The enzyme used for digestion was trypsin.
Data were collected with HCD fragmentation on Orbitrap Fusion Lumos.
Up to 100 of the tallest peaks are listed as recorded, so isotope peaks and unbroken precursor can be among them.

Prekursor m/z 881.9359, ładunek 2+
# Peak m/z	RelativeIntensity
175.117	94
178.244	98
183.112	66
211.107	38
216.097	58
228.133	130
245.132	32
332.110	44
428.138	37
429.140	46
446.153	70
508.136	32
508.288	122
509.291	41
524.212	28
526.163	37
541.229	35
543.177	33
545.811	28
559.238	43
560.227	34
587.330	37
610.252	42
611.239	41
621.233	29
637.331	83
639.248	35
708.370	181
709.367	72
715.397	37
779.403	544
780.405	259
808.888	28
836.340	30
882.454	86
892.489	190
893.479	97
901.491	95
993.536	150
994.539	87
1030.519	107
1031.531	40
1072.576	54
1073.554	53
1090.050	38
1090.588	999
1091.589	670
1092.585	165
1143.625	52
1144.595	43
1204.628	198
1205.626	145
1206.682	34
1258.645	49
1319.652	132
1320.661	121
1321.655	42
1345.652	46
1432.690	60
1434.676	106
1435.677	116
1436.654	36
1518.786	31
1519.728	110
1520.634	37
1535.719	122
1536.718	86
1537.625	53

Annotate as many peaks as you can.
y1 +R (175.117), y4 +YGI (508.288), y5 +E (637.331), y6 +A (708.370), y7 +A (779.403), y8 +I (892.489), y9 +T (993.536), y10 +P (1090.588), y11 +N (1204.628), y12 +D (1319.652), y13 +D (1434.676), y14 +T (1535.719), b2 +IN (228.133), b5 +TDD (559.238), y10-H2O (1072.576), y10-NH3 (1073.554), b2-NH3 (211.107), b5-H2O (541.229), internal-NT (216.097), internal-TDD (332.110), internal-NTDD (446.153), y4 isotope (509.291), y7 isotope (780.405), y9 isotope (994.539), y10 isotope (1091.589), y10 2nd isotope (1092.585), y11 isotope (1205.626), y12 isotope (1320.661), y12 2nd isotope (1321.655), y13 isotope (1435.677), y14 isotope (1536.718)

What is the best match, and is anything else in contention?
1. INTDDNPTIAAEYGIR (very high, 99%)

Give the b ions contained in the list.
b2 and b5.

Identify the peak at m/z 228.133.
Identity of m/z 228.133: b2 - the first 2 residues (IN), charge 1+.

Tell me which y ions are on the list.
y1, y4, y5, y6, y7, y8, y9, y10, y11, y12, y13 and y14.

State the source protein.
Thioredoxin (trxA, P50254, Pyropia yezoensis), residues 57 to 72.